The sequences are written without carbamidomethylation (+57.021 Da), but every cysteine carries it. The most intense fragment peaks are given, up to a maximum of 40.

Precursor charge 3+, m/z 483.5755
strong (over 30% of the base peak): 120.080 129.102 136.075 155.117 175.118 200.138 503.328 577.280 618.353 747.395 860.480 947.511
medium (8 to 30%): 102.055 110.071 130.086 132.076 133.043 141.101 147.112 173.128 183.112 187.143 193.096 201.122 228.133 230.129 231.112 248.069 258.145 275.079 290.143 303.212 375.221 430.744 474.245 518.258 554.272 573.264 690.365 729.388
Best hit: NINCSIEDSLKR 99%
Modifications: only the fixed ones | Elemental formula: C58H101N19O22S | Calculated mass: 1447.7089 Da | Precursor error: -2.9 ppm | Explained intensity: 57% | Backbone bonds with an ion: 9 of 11 | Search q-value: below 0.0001 | Species: Mytilus edulis | Order not shown by the fragments: N1-I2, S9-L10
Peaks accounted for: 102.055 (imm E) | 133.043 (imm C(cam)) | 173.128 (int(SI-CO)) | 175.118 (y1) | 183.112 (int(SI-H2O)) | 200.138 (a2) | 201.122 (int(SI)) | 228.133 (b2) | 248.069 (int(CS)) | 275.079 (int(NC)) | 303.212 (y2) | 430.744 (y7 2+) | 503.328 (y4) | 554.272 (y9 2+) | 618.353 (y5) | 729.388 (y6-H2O) | 747.395 (y6) | 860.480 (y7) | 947.511 (y8)

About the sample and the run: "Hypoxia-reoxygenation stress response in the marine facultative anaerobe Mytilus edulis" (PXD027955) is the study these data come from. Organism: Mytilus edulis. Conditions of this sample: material: digestive gland mitochondria; extract: phosphoprotein enrichment; treatment: hypoxia-reoxygenation (10 min anoxia, 15 min reoxygenation). Digested with trypsin. MS/MS acquired on Q Exactive.